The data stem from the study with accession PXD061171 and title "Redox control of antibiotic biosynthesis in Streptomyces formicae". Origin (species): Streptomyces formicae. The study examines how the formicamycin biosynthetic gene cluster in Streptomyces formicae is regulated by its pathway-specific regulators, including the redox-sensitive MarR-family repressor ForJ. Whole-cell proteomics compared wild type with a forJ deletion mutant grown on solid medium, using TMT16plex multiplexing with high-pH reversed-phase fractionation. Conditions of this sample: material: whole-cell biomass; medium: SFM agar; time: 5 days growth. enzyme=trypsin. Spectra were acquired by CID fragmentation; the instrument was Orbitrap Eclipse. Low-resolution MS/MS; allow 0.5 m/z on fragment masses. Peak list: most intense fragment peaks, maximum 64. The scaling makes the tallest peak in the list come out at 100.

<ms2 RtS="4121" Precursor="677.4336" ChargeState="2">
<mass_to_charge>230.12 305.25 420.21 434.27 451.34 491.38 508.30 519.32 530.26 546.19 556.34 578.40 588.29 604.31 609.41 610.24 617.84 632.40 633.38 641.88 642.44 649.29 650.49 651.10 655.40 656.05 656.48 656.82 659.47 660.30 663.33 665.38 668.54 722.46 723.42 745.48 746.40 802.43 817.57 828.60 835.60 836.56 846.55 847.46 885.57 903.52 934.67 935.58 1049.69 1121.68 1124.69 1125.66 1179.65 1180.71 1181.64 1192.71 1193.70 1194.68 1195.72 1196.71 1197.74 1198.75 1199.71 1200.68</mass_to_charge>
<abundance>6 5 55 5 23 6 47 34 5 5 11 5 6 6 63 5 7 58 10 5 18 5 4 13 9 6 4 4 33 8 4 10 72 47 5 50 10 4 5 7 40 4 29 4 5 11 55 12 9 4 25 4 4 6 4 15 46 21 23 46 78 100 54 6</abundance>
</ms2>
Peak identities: y1 at 451.34, y2 at 508.30, y3 at 609.41, y4 at 722.46, y5 at 835.60, y6 at 934.67, b1 at 420.21, b2 at 519.32, b3 at 632.40, b4 at 745.48, b5 at 846.55, b6 at 903.52, y1-NH3 at 434.27, y5-H2O at 817.57, b5-H2O at 828.60, b6-H2O at 885.57, a3 at 604.31, parent-H2O++ at 668.54, y3 isotope at 610.24, b3 isotope at 633.38, y4 isotope at 723.42, b4 isotope at 746.40, y5 isotope at 836.56, b5 isotope at 847.46, y6 isotope at 935.58
Peptide: [TMTpro]-DVLLTGK[TMTpro], probability 0.99
PTMs: a TMTpro tag on the N-terminus and a TMTpro tag on K7
Explained intensity: 51%
Measured neutral mass: 1352.853 Da
Stretches of unproven order: none